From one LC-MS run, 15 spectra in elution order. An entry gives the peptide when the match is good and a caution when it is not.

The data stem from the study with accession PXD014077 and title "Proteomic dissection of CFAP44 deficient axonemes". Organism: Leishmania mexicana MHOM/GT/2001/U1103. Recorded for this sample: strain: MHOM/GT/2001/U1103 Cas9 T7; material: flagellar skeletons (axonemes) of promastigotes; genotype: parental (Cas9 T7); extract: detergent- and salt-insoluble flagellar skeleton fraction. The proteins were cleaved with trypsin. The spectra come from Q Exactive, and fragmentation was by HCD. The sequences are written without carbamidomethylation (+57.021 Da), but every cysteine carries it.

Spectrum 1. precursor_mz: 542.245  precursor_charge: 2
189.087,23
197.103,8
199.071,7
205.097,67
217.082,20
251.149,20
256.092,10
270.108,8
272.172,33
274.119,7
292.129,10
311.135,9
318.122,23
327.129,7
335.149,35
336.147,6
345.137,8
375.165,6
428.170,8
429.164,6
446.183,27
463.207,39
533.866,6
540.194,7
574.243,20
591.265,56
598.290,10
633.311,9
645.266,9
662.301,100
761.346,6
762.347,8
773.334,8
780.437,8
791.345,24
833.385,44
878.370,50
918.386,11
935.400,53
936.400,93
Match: FGSEAQQCR via the M+1 peak
Chance of being right: 90%
Other possibilities: n/a
Modified residues: only the fixed ones
Elemental formula: C43H67N15O16S
Calculated mass: 1081.4611 Da
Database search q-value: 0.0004
Matched peaks:
189.087,23 internal SE-CO
197.103,8 unassigned
199.071,7 internal SE-H2O
205.097,67 b2
217.082,20 internal SE
251.149,20 unassigned
256.092,10 unassigned
270.108,8 unassigned
272.172,33 unassigned
274.119,7 b3-H2O
292.129,10 b3
311.135,9 unassigned
318.122,23 y2-NH3
327.129,7 unassigned
335.149,35 y2
336.147,6 unassigned
345.137,8 unassigned
375.165,6 unassigned
428.170,8 unassigned
429.164,6 unassigned
446.183,27 y3-NH3
463.207,39 y3
533.866,6 unassigned
540.194,7 unassigned
574.243,20 y4-NH3
591.265,56 y4
598.290,10 unassigned
633.311,9 unassigned
645.266,9 unassigned
662.301,100 y5
761.346,6 unassigned
762.347,8 unassigned
773.334,8 y6-H2O
780.437,8 unassigned
791.345,24 y6
833.385,44 unassigned
878.370,50 y7
918.386,11 unassigned
935.400,53 y8
936.400,93 y8 iso1

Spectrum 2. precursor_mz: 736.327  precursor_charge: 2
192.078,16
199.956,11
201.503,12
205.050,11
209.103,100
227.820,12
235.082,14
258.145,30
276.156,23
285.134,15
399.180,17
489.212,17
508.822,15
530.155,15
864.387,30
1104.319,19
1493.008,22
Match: AHNHFNAANSMEK via the M+1 peak
Chance of being right: 40%
Other possibilities: AHN(+0.98)HFNAANSMEK (35%)
Matched peaks (best match):
192.078,16 unassigned
199.956,11 unassigned
201.503,12 unassigned
205.050,11 unassigned
209.103,100 b2
227.820,12 unassigned
235.082,14 unassigned
258.145,30 y2-H2O
276.156,23 y2
285.134,15 internal HF
399.180,17 internal NHF
489.212,17 b9(2+)
508.822,15 unassigned
530.155,15 unassigned
864.387,30 y8
1104.319,19 unassigned
1493.008,22 unassigned

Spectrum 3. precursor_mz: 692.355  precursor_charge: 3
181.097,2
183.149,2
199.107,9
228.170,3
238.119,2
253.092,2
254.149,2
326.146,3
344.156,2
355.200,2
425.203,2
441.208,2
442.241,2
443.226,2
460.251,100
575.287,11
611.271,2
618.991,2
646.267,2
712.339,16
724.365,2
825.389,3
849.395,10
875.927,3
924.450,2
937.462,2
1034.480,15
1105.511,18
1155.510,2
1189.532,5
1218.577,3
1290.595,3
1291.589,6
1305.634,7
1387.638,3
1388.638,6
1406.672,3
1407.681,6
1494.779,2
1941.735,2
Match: VKPTGGGATSIAGQHHDPTSR via the M+1 peak
Chance of being right: 99%
Other possibilities: n/a
Modified residues: none
Elemental formula: C86H140N30O30
Calculated mass: 2073.0352 Da
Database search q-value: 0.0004
Matched peaks:
181.097,2 internal PT-H2O
183.149,2 unassigned
199.107,9 internal PT
228.170,3 b2
238.119,2 unassigned
253.092,2 internal HD
254.149,2 unassigned
326.146,3 unassigned
344.156,2 unassigned
355.200,2 unassigned
425.203,2 y7(2+)
441.208,2 internal PTGGGA
442.241,2 y4-H2O
443.226,2 y4-NH3
460.251,100 y4
575.287,11 y5
611.271,2 unassigned
618.991,2 unassigned
646.267,2 unassigned
712.339,16 y6
724.365,2 unassigned
825.389,3 unassigned
849.395,10 y7
875.927,3 unassigned
924.450,2 unassigned
937.462,2 unassigned
1034.480,15 y9
1105.511,18 y10
1155.510,2 unassigned
1189.532,5 unassigned
1218.577,3 y11
1290.595,3 unassigned
1291.589,6 unassigned
1305.634,7 y12
1387.638,3 unassigned
1388.638,6 unassigned
1406.672,3 y13
1407.681,6 y13 iso1
1494.779,2 unassigned
1941.735,2 unassigned

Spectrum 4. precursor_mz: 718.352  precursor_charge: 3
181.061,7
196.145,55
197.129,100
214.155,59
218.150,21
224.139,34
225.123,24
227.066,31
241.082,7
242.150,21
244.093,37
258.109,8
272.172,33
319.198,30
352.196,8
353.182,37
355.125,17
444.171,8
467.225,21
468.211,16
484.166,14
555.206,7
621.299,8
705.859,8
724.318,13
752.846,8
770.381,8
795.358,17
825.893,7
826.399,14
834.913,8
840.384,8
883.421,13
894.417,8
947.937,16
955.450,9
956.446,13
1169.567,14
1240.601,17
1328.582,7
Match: QLQDQEAVAGQREENHTAK via the M+1 peak
Chance of being right: 90%
Other possibilities: n/a
Modified residues: none
Elemental formula: C87H142N30O34
Calculated mass: 2151.0305 Da
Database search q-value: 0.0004
Matched peaks:
181.061,7 unassigned
196.145,55 unassigned
197.129,100 unassigned
214.155,59 a2
218.150,21 y2
224.139,34 b2-H2O
225.123,24 b2-NH3
227.066,31 unassigned
241.082,7 unassigned
242.150,21 b2
244.093,37 internal QD
258.109,8 internal QE
272.172,33 unassigned
319.198,30 y3
352.196,8 b3-H2O
353.182,37 b3-NH3
355.125,17 unassigned
444.171,8 internal DQEA
467.225,21 b4-H2O
468.211,16 b4-NH3
484.166,14 unassigned
555.206,7 unassigned
621.299,8 unassigned
705.859,8 y13(2+)
724.318,13 b6-H2O
752.846,8 unassigned
770.381,8 y14(2+)
795.358,17 b7-H2O
825.893,7 y15-NH3(2+)
826.399,14 y15-NH3(2+) iso1
834.913,8 unassigned
840.384,8 b15-NH3(2+)
883.421,13 y16-NH3(2+)
894.417,8 unassigned
947.937,16 unassigned
955.450,9 unassigned
956.446,13 unassigned
1169.567,14 y10
1240.601,17 y11
1328.582,7 unassigned

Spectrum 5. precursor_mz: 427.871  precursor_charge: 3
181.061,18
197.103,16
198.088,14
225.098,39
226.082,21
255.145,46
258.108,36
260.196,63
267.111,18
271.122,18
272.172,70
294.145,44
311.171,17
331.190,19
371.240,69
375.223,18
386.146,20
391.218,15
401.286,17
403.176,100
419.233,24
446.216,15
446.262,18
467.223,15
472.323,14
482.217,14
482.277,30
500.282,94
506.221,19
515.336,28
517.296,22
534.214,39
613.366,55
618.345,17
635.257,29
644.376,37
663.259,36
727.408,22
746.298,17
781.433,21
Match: MRDMETAADLK via the M+1 peak
Chance of being right: 99%
Other possibilities: n/a
Modified residues: none
Elemental formula: C51H89N15O19S2
Calculated mass: 1279.5901 Da
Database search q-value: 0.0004
Matched peaks:
181.061,18 unassigned
197.103,16 unassigned
198.088,14 unassigned
225.098,39 unassigned
226.082,21 unassigned
255.145,46 unassigned
258.108,36 internal AAD
260.196,63 y2
267.111,18 unassigned
271.122,18 b2-NH3
272.172,70 unassigned
294.145,44 unassigned
311.171,17 unassigned
331.190,19 unassigned
371.240,69 unassigned
375.223,18 y3
386.146,20 b3-NH3
391.218,15 unassigned
401.286,17 unassigned
403.176,100 b3
419.233,24 unassigned
446.216,15 unassigned
446.262,18 y4
467.223,15 unassigned
472.323,14 unassigned
482.217,14 unassigned
482.277,30 unassigned
500.282,94 unassigned
506.221,19 a4
515.336,28 unassigned
517.296,22 y5
534.214,39 b4
613.366,55 unassigned
618.345,17 y6
635.257,29 unassigned
644.376,37 unassigned
663.259,36 b5
727.408,22 unassigned
746.298,17 b6-H2O
781.433,21 unassigned

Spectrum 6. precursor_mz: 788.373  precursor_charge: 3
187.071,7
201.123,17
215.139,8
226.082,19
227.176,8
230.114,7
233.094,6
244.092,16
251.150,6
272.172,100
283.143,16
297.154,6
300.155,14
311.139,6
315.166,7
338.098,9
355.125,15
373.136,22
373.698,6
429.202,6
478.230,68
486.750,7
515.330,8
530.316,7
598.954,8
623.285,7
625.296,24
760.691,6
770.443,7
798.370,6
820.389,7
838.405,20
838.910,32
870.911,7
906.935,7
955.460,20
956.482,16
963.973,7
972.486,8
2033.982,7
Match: ENELHTSMM(+15.99)TSLPETDAQRR via the M+1 peak
Chance of being right: 45%
Other possibilities: ENELHTSM(+15.99)MTSLPETDAQRR via the M+1 peak (45%)
Matched peaks (best match):
187.071,7 unassigned
201.123,17 unassigned
215.139,8 unassigned
226.082,19 b2-H2O
227.176,8 unassigned
230.114,7 unassigned
233.094,6 unassigned
244.092,16 b2
251.150,6 unassigned
272.172,100 unassigned
283.143,16 unassigned
297.154,6 unassigned
300.155,14 unassigned
311.139,6 unassigned
315.166,7 unassigned
338.098,9 unassigned
355.125,15 b3-H2O
373.136,22 b3
373.698,6 y6(2+)
429.202,6 unassigned
478.230,68 y8-NH3(2+)
486.750,7 y8(2+)
515.330,8 unassigned
530.316,7 y4
598.954,8 unassigned
623.285,7 b5
625.296,24 unassigned
760.691,6 unassigned
770.443,7 unassigned
798.370,6 unassigned
820.389,7 unassigned
838.405,20 unassigned
838.910,32 unassigned
870.911,7 unassigned
906.935,7 unassigned
955.460,20 y8-NH3
956.482,16 unassigned
963.973,7 unassigned
972.486,8 y8
2033.982,7 unassigned

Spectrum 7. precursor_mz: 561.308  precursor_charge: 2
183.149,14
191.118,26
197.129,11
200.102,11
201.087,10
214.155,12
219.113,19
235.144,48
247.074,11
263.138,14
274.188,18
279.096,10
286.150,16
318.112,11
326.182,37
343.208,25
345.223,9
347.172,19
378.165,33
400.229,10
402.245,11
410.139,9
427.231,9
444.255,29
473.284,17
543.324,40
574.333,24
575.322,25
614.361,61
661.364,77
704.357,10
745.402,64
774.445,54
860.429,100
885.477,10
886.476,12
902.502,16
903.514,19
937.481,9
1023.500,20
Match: FAQLSTAVQR via the M+1 peak
Chance of being right: 99%
Other possibilities: n/a
Modified residues: none
Elemental formula: C49H81N15O15
Calculated mass: 1119.6037 Da
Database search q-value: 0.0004
Matched peaks:
183.149,14 unassigned
191.118,26 a2
197.129,11 unassigned
200.102,11 unassigned
201.087,10 unassigned
214.155,12 unassigned
219.113,19 b2
235.144,48 unassigned
247.074,11 unassigned
263.138,14 unassigned
274.188,18 unassigned
279.096,10 unassigned
286.150,16 y2-NH3
318.112,11 unassigned
326.182,37 unassigned
343.208,25 unassigned
345.223,9 unassigned
347.172,19 b3
378.165,33 unassigned
400.229,10 unassigned
402.245,11 y3
410.139,9 unassigned
427.231,9 unassigned
444.255,29 unassigned
473.284,17 y4
543.324,40 unassigned
574.333,24 y5
575.322,25 unassigned
614.361,61 unassigned
661.364,77 y6
704.357,10 unassigned
745.402,64 unassigned
774.445,54 y7
860.429,100 unassigned
885.477,10 y8-NH3
886.476,12 y8-NH3 iso1
902.502,16 y8
903.514,19 unassigned
937.481,9 unassigned
1023.500,20 unassigned

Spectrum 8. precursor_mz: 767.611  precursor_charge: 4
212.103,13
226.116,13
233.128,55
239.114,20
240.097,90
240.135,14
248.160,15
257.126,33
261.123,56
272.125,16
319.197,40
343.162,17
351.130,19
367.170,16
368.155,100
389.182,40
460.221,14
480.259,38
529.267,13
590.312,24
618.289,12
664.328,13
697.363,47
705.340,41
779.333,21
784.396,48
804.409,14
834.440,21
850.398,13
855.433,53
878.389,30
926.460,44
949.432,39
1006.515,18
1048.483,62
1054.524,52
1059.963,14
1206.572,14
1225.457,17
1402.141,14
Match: QQQLPSLGHGDDVAAEDEKDEVDGVDATK via the M+1 peak
Chance of being right: 90%
Other possibilities: n/a
Modified residues: none
Elemental formula: C126H200N36O53
Calculated mass: 3065.4061 Da
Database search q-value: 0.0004
Matched peaks:
212.103,13 unassigned
226.116,13 unassigned
233.128,55 unassigned
239.114,20 b2-H2O
240.097,90 b2-NH3
240.135,14 unassigned
248.160,15 y2
257.126,33 b2
261.123,56 unassigned
272.125,16 internal AAE
319.197,40 y3
343.162,17 internal GVDA
351.130,19 unassigned
367.170,16 b3-H2O
368.155,100 b3-NH3
389.182,40 unassigned
460.221,14 unassigned
480.259,38 b4-H2O
529.267,13 unassigned
590.312,24 y6
618.289,12 unassigned
664.328,13 unassigned
697.363,47 unassigned
705.340,41 y7
779.333,21 unassigned
784.396,48 unassigned
804.409,14 y8
834.440,21 b8-H2O
850.398,13 unassigned
855.433,53 unassigned
878.389,30 unassigned
926.460,44 unassigned
949.432,39 unassigned
1006.515,18 unassigned
1048.483,62 y10
1054.524,52 unassigned
1059.963,14 unassigned
1206.572,14 unassigned
1225.457,17 unassigned
1402.141,14 unassigned

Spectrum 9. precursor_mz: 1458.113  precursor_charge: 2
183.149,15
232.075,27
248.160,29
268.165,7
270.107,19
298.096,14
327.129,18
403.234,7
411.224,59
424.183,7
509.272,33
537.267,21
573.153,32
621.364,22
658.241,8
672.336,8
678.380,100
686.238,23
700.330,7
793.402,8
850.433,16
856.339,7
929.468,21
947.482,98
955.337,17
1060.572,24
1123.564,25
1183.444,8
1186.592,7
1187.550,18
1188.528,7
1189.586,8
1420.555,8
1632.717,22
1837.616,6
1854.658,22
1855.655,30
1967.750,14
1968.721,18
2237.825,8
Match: ACYGDSETNNAVHCCDLPGDGPIYTK via the M+1 peak
Chance of being right: 50%
Other possibilities: ACYGDSETN(+0.98)NAVHCCDLPGDGPIYTK (20%); ACYGDSETNN(+0.98)AVHCCDLPGDGPIYTK (20%)
Matched peaks (best match):
183.149,15 unassigned
232.075,27 b2
248.160,29 y2
268.165,7 internal LPG
270.107,19 internal PGD
298.096,14 internal HC
327.129,18 internal PGDG
403.234,7 unassigned
411.224,59 y3
424.183,7 internal PGDGP
509.272,33 unassigned
537.267,21 internal PGDGPI
573.153,32 internal HCCD
621.364,22 y5
658.241,8 unassigned
672.336,8 unassigned
678.380,100 y6
686.238,23 unassigned
700.330,7 unassigned
793.402,8 y7
850.433,16 y8
856.339,7 unassigned
929.468,21 y9-H2O
947.482,98 y9
955.337,17 unassigned
1060.572,24 y10
1123.564,25 unassigned
1183.444,8 b11
1186.592,7 unassigned
1187.550,18 unassigned
1188.528,7 unassigned
1189.586,8 unassigned
1420.555,8 unassigned
1632.717,22 y14
1837.616,6 b16-NH3
1854.658,22 b16
1855.655,30 b16 iso1
1967.750,14 b17
1968.721,18 unassigned
2237.825,8 unassigned

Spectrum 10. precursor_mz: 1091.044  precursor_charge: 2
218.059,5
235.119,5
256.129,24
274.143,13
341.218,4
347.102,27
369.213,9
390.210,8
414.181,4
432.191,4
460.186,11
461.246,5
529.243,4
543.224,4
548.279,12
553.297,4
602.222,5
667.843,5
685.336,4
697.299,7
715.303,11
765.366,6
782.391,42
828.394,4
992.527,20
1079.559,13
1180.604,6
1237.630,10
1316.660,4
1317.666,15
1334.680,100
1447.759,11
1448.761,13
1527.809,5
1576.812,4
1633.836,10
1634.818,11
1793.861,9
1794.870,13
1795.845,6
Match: TATICGELPGTSPLPHSAGASR via the M+1 peak
Chance of being right: 99%
Other possibilities: n/a
Modified residues: only the fixed ones
Elemental formula: C91H150N28O32S
Calculated mass: 2179.0692 Da
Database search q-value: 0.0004
Matched peaks:
218.059,5 internal CG
235.119,5 internal PH
256.129,24 b3-H2O
274.143,13 b3
341.218,4 unassigned
347.102,27 internal CGE
369.213,9 b4-H2O
390.210,8 y4
414.181,4 unassigned
432.191,4 internal TICG
460.186,11 internal ICGE
461.246,5 y5
529.243,4 b5-H2O
543.224,4 unassigned
548.279,12 y6
553.297,4 internal PGTSPL
602.222,5 unassigned
667.843,5 y14(2+)
685.336,4 y7
697.299,7 unassigned
715.303,11 b7-H2O
765.366,6 y8-NH3
782.391,42 y8
828.394,4 b8-H2O
992.527,20 y10
1079.559,13 y11
1180.604,6 y12
1237.630,10 y13
1316.660,4 y14-H2O
1317.666,15 y14-NH3
1334.680,100 y14
1447.759,11 y15
1448.761,13 y15 iso1
1527.809,5 unassigned
1576.812,4 y16
1633.836,10 y17
1634.818,11 unassigned
1793.861,9 y18
1794.870,13 y18 iso1
1795.845,6 unassigned

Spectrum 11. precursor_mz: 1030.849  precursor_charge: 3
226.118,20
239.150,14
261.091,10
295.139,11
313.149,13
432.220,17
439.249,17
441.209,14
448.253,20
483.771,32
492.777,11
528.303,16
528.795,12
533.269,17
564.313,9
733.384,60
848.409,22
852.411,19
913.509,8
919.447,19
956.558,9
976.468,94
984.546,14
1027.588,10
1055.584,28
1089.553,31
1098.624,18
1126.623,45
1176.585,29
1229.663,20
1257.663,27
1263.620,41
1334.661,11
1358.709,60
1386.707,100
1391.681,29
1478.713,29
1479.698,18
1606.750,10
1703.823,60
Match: VRPTVTGTTAAAMEPGASGASSLGADSLTAADR via the M+1 peak
Chance of being right: 99%
Other possibilities: n/a
Modified residues: none
Elemental formula: C126H213N39O49S
Calculated mass: 3088.5095 Da
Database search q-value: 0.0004
Matched peaks:
226.118,20 internal PGA
239.150,14 b2-NH3
261.091,10 internal ME
295.139,11 unassigned
313.149,13 internal PGAS
432.220,17 y4
439.249,17 unassigned
441.209,14 internal PGASGA
448.253,20 b9-H2O(2+)
483.771,32 b10-H2O(2+)
492.777,11 b10(2+)
528.303,16 unassigned
528.795,12 unassigned
533.269,17 y5
564.313,9 unassigned
733.384,60 y7
848.409,22 y8
852.411,19 y19(2+)
913.509,8 b9
919.447,19 y9
956.558,9 a10
976.468,94 y10
984.546,14 b10
1027.588,10 a11
1055.584,28 b11
1089.553,31 y11
1098.624,18 a12
1126.623,45 b12
1176.585,29 y12
1229.663,20 a13
1257.663,27 b13
1263.620,41 y13
1334.661,11 y14
1358.709,60 a14
1386.707,100 b14
1391.681,29 y15
1478.713,29 y16
1479.698,18 unassigned
1606.750,10 y18
1703.823,60 y19

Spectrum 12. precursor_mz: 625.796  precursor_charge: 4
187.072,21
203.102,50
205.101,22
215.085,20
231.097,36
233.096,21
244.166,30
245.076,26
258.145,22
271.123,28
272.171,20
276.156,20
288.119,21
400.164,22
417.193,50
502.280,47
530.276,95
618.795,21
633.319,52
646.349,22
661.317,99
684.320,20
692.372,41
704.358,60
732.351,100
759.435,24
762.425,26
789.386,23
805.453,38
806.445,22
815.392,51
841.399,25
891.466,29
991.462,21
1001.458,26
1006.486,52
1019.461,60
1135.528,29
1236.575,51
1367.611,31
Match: MRELMATEGIMTEDEMNKLEK via the M+1 peak
Chance of being right: 99%
Other possibilities: n/a
Modified residues: none
Elemental formula: C102H175N27O37S4
Calculated mass: 2498.1525 Da
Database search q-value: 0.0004
Matched peaks:
187.072,21 internal EG
203.102,50 internal TE-CO
205.101,22 internal MT-CO
215.085,20 internal MT-H2O
231.097,36 internal TE
233.096,21 internal MT
244.166,30 unassigned
245.076,26 internal ED
258.145,22 y2-H2O
271.123,28 b2-NH3
272.171,20 unassigned
276.156,20 y2
288.119,21 internal TEG
400.164,22 b3-NH3
417.193,50 b3
502.280,47 a4
530.276,95 b4
618.795,21 y10(2+)
633.319,52 a5
646.349,22 unassigned
661.317,99 b5
684.320,20 y11(2+)
692.372,41 unassigned
704.358,60 a6
732.351,100 b6
759.435,24 unassigned
762.425,26 y6
789.386,23 unassigned
805.453,38 unassigned
806.445,22 unassigned
815.392,51 b7-H2O
841.399,25 unassigned
891.466,29 y7
991.462,21 unassigned
1001.458,26 b9-H2O
1006.486,52 y8
1019.461,60 b9
1135.528,29 y9
1236.575,51 y10
1367.611,31 y11

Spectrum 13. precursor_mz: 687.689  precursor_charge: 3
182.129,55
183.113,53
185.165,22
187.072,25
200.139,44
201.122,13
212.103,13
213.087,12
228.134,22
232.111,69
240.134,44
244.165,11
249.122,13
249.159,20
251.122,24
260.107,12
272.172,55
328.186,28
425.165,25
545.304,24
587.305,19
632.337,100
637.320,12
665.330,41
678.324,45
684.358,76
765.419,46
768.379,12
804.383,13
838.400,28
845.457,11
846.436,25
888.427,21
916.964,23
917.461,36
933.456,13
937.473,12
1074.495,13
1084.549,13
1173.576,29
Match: QVGEGLRDVFNNVSLQER via the M+1 peak
Chance of being right: 85%
Other possibilities: n/a
Modified residues: none
Elemental formula: C87H142N28O30
Calculated mass: 2059.0447 Da
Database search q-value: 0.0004
Matched peaks:
182.129,55 unassigned
183.113,53 unassigned
185.165,22 unassigned
187.072,25 unassigned
200.139,44 a2
201.122,13 unassigned
212.103,13 unassigned
213.087,12 unassigned
228.134,22 b2
232.111,69 unassigned
240.134,44 unassigned
244.165,11 unassigned
249.122,13 unassigned
249.159,20 unassigned
251.122,24 unassigned
260.107,12 unassigned
272.172,55 unassigned
328.186,28 unassigned
425.165,25 unassigned
545.304,24 y4
587.305,19 unassigned
632.337,100 y5
637.320,12 unassigned
665.330,41 b12(2+)
678.324,45 unassigned
684.358,76 unassigned
765.419,46 unassigned
768.379,12 unassigned
804.383,13 unassigned
838.400,28 b8-NH3
845.457,11 y7
846.436,25 unassigned
888.427,21 unassigned
916.964,23 y16(2+)
917.461,36 y16(2+) iso1
933.456,13 unassigned
937.473,12 b9-NH3
1074.495,13 unassigned
1084.549,13 b10-NH3
1173.576,29 unassigned

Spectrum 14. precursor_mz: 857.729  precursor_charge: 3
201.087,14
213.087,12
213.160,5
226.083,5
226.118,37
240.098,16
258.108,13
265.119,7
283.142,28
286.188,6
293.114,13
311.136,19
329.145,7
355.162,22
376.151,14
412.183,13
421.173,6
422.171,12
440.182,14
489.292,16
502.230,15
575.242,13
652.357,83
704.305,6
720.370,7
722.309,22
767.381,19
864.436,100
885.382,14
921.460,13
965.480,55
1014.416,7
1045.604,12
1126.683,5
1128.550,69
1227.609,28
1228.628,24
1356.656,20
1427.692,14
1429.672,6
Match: YGPQEFYEQAEVYTPDYWKR via the M+2 peak
Chance of being right: 98%
Other possibilities: n/a
Modified residues: none
Elemental formula: C121H161N27O36
Calculated mass: 2568.1598 Da
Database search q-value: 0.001
Matched peaks:
201.087,14 internal AE
213.087,12 internal PD
213.160,5 unassigned
226.083,5 unassigned
226.118,37 internal PQ
240.098,16 internal QE-H2O
258.108,13 internal QE
265.119,7 internal YT
283.142,28 internal GPQ
286.188,6 y2-NH3
293.114,13 internal YE
311.136,19 internal FY
329.145,7 internal EQA
355.162,22 internal PQE
376.151,14 internal PDY
412.183,13 internal GPQE
421.173,6 internal YEQ
422.171,12 internal EFY-H2O
440.182,14 internal EFY
489.292,16 y3
502.230,15 internal PQEF
575.242,13 b5
652.357,83 y4
704.305,6 b6-H2O
720.370,7 unassigned
722.309,22 b6
767.381,19 y5
864.436,100 y6
885.382,14 b7
921.460,13 unassigned
965.480,55 y7
1014.416,7 b8
1045.604,12 unassigned
1126.683,5 unassigned
1128.550,69 y8
1227.609,28 y9
1228.628,24 unassigned
1356.656,20 y10
1427.692,14 y11
1429.672,6 unassigned

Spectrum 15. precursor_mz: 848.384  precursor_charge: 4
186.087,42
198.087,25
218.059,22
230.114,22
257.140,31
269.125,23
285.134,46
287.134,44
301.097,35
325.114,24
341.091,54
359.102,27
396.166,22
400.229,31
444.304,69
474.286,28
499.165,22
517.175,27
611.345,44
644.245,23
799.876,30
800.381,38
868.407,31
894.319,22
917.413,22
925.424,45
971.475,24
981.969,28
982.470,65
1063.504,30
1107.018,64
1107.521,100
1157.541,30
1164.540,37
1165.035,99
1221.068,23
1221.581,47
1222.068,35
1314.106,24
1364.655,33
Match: QSCGTQTGQ(+0.98)IDSYINHNYFWNEWDLRR via the M+1 peak
Chance of being right: 65%
Other possibilities: QSCGTQTGQIDSYINHNYFWNEWDLRR via the M+2 peak (20%)
Matched peaks (best match):
186.087,42 unassigned
198.087,25 b2-H2O
218.059,22 unassigned
230.114,22 unassigned
257.140,31 unassigned
269.125,23 internal GTQ-H2O
285.134,46 unassigned
287.134,44 internal GTQ
301.097,35 unassigned
325.114,24 unassigned
341.091,54 unassigned
359.102,27 b3-NH3
396.166,22 unassigned
400.229,31 unassigned
444.304,69 y3
474.286,28 unassigned
499.165,22 unassigned
517.175,27 b5-NH3
611.345,44 unassigned
644.245,23 b6-H2O
799.876,30 y11(2+)
800.381,38 y11(2+) iso1
868.407,31 y12(2+)
894.319,22 unassigned
917.413,22 unassigned
925.424,45 y13(2+)
971.475,24 y7-NH3
981.969,28 y14(2+)
982.470,65 y14(2+) iso1
1063.504,30 y15(2+)
1107.018,64 y16(2+)
1107.521,100 y16(2+) iso1
1157.541,30 y8-NH3
1164.540,37 y17(2+)
1165.035,99 y17(2+) iso1
1221.068,23 y18(2+)
1221.581,47 unassigned
1222.068,35 unassigned
1314.106,24 y20(2+)
1364.655,33 unassigned